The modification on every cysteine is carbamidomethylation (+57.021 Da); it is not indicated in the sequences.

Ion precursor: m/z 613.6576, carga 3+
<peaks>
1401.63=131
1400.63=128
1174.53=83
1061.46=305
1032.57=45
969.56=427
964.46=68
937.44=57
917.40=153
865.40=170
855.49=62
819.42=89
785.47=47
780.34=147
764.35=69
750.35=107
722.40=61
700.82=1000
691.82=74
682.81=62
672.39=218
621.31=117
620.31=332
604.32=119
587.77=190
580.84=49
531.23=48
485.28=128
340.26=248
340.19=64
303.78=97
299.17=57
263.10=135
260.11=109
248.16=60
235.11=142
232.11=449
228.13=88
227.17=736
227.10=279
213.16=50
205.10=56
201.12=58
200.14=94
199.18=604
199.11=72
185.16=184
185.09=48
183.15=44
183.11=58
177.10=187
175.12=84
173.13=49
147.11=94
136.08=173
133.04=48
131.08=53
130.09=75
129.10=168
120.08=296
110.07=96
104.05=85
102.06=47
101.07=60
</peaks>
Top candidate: no confident match

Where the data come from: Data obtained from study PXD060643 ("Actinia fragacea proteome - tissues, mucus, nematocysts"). The sample under study is from Actinia fragacea. The sample: extract: SDT buffer protein extract, trypsin digest. Enzyme: trypsin. Spectra from Q Exactive HF, fragmentation method HCD.